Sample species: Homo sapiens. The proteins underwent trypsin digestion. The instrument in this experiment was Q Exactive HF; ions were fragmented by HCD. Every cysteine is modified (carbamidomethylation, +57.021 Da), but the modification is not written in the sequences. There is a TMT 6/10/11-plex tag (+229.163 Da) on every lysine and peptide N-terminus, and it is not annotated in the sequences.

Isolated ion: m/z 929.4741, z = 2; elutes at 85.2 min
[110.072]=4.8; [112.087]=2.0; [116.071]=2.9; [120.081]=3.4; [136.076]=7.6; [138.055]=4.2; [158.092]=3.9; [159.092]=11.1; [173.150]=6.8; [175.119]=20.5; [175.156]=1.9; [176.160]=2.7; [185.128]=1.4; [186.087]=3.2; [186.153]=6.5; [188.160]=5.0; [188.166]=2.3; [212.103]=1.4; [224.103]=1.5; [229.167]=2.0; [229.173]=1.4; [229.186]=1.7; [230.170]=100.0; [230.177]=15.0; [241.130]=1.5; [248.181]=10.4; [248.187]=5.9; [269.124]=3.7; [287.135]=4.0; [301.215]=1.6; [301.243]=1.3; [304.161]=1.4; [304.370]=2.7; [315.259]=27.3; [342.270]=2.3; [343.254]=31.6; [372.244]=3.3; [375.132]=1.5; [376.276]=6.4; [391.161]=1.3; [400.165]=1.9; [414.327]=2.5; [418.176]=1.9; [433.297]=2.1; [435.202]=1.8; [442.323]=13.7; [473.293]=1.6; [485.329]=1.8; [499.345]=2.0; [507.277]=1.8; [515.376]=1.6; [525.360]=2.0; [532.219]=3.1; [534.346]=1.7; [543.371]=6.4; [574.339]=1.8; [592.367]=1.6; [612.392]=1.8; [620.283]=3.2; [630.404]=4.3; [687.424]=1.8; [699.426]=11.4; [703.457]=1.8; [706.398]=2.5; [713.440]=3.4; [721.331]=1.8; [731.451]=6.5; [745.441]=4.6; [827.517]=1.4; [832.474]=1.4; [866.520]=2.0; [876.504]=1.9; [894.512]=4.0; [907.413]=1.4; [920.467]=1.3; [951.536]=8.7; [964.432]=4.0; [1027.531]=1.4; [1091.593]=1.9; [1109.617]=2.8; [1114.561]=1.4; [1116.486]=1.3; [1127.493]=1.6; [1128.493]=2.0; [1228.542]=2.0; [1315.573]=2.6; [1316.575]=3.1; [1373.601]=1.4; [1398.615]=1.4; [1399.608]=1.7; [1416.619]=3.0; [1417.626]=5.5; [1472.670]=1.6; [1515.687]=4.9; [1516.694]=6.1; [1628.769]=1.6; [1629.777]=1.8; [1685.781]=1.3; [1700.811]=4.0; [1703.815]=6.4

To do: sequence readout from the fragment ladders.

Precursor at m/z 929.4741 and 2+, hence neutral mass 1856.934 Da.

Take water plus a proton (19.018) as the start and read the y series from the C-terminus:
y1 175.119: +156.101 = R
y2 304.161: +129.042 = E
y3 435.202: +131.041 = M
y5 620.283: +185.081 = a gap, perhaps A + N, or G + Q
y6 721.331: +101.048 = T
y7 907.413: +186.082 = W
y8 964.432: +57.019 = G
y9 1127.493: +163.061 = Y
y10 1228.542: +101.049 = T
y11 1315.573: +87.031 = S
y12 1416.619: +101.046 = T
y13 1515.687: +99.068 = V
Last y ion to whole peptide (MH+): 342.25 = L/I with the terminal +229.16

b ions: N-terminus first, starting mass one proton (1.007):
b1 343.254: +342.247 = L/I with the terminal +229.16
b2 442.323: +99.069 = V
b3 543.371: +101.048 = T
b4 630.404: +87.033 = S
b5 731.451: +101.047 = T
b6 894.512: +163.061 = Y
b7 951.536: +57.024 = G

Result: LVTSTYGWT[gap 185.081]MER, incomplete where a mass is shown. Mass does not tell L from I, so L stands for either.

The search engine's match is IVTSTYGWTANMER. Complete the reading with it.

AN weighs 185.080, for the gap of 185.081.
Its calculated mass is 1856.929 Da, and the precursor gives 1856.934.

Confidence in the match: very high, 99%
Peak annotations:
whole tag 230.170
b1 343.254
a1 315.259
y1 175.119
b2 442.323
imm W 159.092
b7 951.536
imm Y 136.076
b5 731.451
b3 543.371
y13+i 1516.694
y13 1515.687
b4 630.404
y8 964.432
y2-17 287.135
b6 894.512
y1-17 158.092
b5-18 713.440
y5 620.283
AN internal 186.087
y4-17 532.219
y11+i 1316.575
y12 1416.619
y11 1315.573
a2 414.327
imm R-17 112.087
y10 1228.542
y9+i 1128.493
a6 866.520
b3-18 525.360
y3-17 418.176
b6-18 876.504
b4-18 612.392
a5 703.457
y3 435.202
y6 721.331
y12-18+i 1399.608
a3 515.376
y9 1127.493
NME internal 375.132
y2 304.161
y7 907.413
y12-18 1398.615
parent-18(2+) 920.467